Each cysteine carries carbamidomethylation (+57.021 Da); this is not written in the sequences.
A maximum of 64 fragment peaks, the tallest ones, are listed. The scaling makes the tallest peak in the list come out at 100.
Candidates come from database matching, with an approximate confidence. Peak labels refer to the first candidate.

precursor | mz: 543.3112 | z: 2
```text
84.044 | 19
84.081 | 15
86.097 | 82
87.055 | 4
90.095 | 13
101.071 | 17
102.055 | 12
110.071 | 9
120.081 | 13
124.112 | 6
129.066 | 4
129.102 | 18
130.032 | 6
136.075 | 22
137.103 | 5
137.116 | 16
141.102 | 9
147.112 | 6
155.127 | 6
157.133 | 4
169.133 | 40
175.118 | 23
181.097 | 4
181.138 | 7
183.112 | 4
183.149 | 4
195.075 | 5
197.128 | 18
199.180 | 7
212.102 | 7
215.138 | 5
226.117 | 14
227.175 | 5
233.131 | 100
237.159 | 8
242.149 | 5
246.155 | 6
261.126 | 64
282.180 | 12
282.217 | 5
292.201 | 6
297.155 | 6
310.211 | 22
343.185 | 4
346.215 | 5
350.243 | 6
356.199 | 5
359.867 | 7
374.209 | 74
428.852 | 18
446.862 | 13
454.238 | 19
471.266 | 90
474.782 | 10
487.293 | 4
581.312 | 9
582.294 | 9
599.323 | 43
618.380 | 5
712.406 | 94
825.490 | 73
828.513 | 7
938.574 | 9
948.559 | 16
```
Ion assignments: 175.118 = y1 +R, 246.155 = y2 +A, 471.266 = y4 +PQ, 599.323 = y5 +Q, 825.490 = y7 +LL, 938.574 = y8 +L, 261.126 = b2 +M[Oxidation]L, 374.209 = b3 +L, 487.293 = b4 +L, 712.406 = b6 +QP, 454.238 = y4-NH3, 582.294 = y5-NH3, 197.128 = b2-CH4SO, 310.211 = b3-CH4SO, 356.199 = b3-H2O, 233.131 = a2, 346.215 = a3, 199.180 = internal LL-CO, 226.117 = internal QP, 227.175 = internal LL, 242.149 = internal LQ, 297.155 = internal PQA, 84.044 = Imm-Q-NH3, 86.097 = Imm-L/I, 101.071 = Imm-Q
Putative IDs: {"M[Oxidation]LLLQPQAR": "99%"}
Chemical formula: C47H84N14O13S
Mass error: +1.4 ppm

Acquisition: Sample organism: Homo sapiens. Experimental condition: strain: MDA-MB-231; material: conditioned medium (secretome); method: SILAC, Q Exactive. Digestion: trypsin. Peptides were fragmented with HCD.